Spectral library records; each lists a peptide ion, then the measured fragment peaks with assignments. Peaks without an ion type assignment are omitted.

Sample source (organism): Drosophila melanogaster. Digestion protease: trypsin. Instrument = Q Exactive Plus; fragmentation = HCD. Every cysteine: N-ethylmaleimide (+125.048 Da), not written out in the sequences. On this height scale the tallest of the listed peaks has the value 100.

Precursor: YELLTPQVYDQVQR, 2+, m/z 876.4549
136.076	17	Imm-Y
175.119	15	y1
197.128	5	int LT-H2O
215.139	10	int LT
225.124	4	int EL-H2O
226.119	5	int PQ
227.176	6	int LL
243.134	8	int EL
244.093	5	int DQ
265.118	11	a2
293.113	37	b2
310.212	4	int LLT-H2O
325.187	5	int PQV
328.223	5	int LLT
406.197	27	b3
530.306	10	y4
566.790	15	y9++
602.321	5	b5-H2O
620.330	6	b5
717.377	16	b6
808.396	8	y6
867.447	6	parent-H2O++
907.461	5	y7
1132.576	100	y9
1233.624	32	y10
1346.705	11	y11
Match confidence: firm